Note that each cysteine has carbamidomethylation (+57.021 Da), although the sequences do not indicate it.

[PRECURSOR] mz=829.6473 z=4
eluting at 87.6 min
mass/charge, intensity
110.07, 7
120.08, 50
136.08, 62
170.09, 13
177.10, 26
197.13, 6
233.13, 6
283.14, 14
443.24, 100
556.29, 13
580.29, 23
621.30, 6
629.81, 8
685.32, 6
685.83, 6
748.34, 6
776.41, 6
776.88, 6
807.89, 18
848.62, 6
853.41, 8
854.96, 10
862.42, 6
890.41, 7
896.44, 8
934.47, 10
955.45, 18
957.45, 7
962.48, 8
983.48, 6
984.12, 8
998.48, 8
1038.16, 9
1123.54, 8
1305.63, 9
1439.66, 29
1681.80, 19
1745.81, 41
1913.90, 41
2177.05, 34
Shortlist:
  GFYSLERPGDFSTIMDIQM[Oxidation]LSAM[Oxidation]IHPGGGR 90%
Mods: oxidation on M19 and oxidation on M23 | Chemical formula: C144H223N39O45S3 | Monoisotopic mass: 3314.5522 Da | Mass error: +2.4 ppm | Cleavages seen: 8 of 29 | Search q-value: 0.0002 | Protein: Male fertility factor kl3 (kl-3, A8Y5B7) | Location: 2650-2679 | Measured neutral mass: 3314.560 Da | Order not fixed by the main ion series: G1-Y3, S4-I14, D16-Q18, S21-I24, P26-R30
What each peak is:
y5+: 443.24
imm Y: 136.08
imm F: 120.08
y16+: 1745.81
b13-H2O+: 1439.66
a2+: 177.10
y6+: 580.29
y15++: 807.89
y11++: 556.29
y12++: 629.81
y10+: 998.48
imm H: 110.07
b14-H2O++: 776.88
y27+++: 983.48
y13-NH3++: 685.32

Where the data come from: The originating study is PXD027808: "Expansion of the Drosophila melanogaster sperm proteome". In terms of species, the sample is from Drosophila melanogaster. Sample details: strain: w1118; material: sperm from seminal vesicles; time: 7 days old; medium: cornmeal medium. Digestion of the proteins employed trypsin. Which instrument? Q Exactive.